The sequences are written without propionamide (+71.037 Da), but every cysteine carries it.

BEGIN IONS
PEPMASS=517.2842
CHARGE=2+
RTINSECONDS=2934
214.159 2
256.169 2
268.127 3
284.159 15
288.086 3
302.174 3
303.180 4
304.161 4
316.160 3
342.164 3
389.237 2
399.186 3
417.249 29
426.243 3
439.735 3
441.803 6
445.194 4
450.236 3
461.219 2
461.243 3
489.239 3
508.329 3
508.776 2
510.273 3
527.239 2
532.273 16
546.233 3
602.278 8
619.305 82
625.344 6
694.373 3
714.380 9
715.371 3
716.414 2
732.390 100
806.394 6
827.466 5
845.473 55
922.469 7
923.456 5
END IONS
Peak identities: 304.161 (y2) | 417.249 (y3) | 532.273 (y4) | 619.305 (y5) | 732.390 (y6) | 845.473 (y7) | 302.174 (b3) | 602.278 (y5-NH3) | 714.380 (y6-H2O) | 827.466 (y7-H2O) | 284.159 (b3-H2O) | 445.194 (SDIE internal)
Peptide: STLLSDIER
Estimated probability: 0.99
Also possible: n/a
Modified residues: none
Calculated mass: 1032.5451 Da
Matched intensity: 77%
Bond coverage: 6 of 8
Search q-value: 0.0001
Protein match: Deoxyribose-phosphate aldolase (DERA, Q9Y315)
Taxon: Homo sapiens
Residues whose order the peaks leave open: S1-T2, E8-R9

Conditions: Organism: Homo sapiens. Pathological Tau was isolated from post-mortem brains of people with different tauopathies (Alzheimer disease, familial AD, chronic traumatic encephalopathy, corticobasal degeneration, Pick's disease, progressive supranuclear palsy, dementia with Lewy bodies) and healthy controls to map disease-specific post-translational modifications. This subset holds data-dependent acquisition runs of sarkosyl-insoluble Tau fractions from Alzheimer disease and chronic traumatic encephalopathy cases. The sample: material: cerebral cortex; clinical group: Alzheimer disease; extract: sarkosyl-insoluble fraction. Protein cleavage by trypsin. Data were collected on timsTOF Pro.